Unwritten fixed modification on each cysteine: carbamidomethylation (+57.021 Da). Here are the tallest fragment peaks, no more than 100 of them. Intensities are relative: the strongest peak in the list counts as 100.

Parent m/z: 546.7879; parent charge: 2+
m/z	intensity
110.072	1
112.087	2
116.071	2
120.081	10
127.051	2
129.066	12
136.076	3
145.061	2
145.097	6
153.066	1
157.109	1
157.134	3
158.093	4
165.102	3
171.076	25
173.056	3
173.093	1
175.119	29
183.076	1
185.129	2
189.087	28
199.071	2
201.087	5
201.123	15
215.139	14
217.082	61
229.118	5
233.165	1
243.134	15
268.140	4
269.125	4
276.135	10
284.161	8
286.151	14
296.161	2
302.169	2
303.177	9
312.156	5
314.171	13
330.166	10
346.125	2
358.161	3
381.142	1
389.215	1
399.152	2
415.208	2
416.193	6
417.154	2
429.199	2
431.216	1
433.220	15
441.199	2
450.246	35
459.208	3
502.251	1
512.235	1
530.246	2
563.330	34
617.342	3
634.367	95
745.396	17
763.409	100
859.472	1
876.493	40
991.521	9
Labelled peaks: 112.087 R-NH3 immonium, 120.081 F immonium, 157.109 y1-H2O, 157.134 int AI-CO, 158.093 y1-NH3, 173.093 int EA-CO, 175.119 y1, 183.076 int EA-H2O, 185.129 int AI, 189.087 a2, 199.071 b2-H2O, 201.087 int EA, 201.123 int DI-CO, 215.139 int IE-CO, 217.082 b2, 229.118 int DI, 243.134 int IE, 276.135 int FQ, 286.151 y2-NH3, 296.161 int IEA-H2O, 302.169 a3, 303.177 y2, 312.156 b3-H2O, 314.171 int IEA, 330.166 b3, 358.161 int DIE, 389.215 int IFQ, 429.199 int DIEA, 431.216 a4, 433.220 y3-NH3, 441.199 b4-H2O, 450.246 y3, 459.208 b4, 502.251 a5, 512.235 b5-H2O, 530.246 b5, 563.330 y4, 617.342 y5-NH3, 634.367 y5, 745.396 y6-H2O, 763.409 y6, 859.472 y7-NH3, 876.493 y7, 991.521 y8
Rank 1: TDIEAIFQR, confident, 99%
Chemical formula: C48H77N13O16 | Calculated monoisotopic mass: 1091.5611 Da | Mass error: +0.1 ppm | Intensity explained: 87% | Cleavages seen: 8 of 8 | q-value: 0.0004 | Observed mass: 1091.561 Da | Residues the ladder does not order: none

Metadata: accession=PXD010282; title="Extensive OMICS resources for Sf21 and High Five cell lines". Species listed for the study: Spodoptera frugiperda and Trichoplusia ni. Sample details: strain: Sf21; material: cells; extract: tryptic peptides, high pH reversed-phase prefractionated; method: MaxQuant Andromeda peak list, HCD FTMS. Digestion protease: trypsin. Peaks come from MaxQuant's processed lists, in which most multiply charged fragments are given as 1+.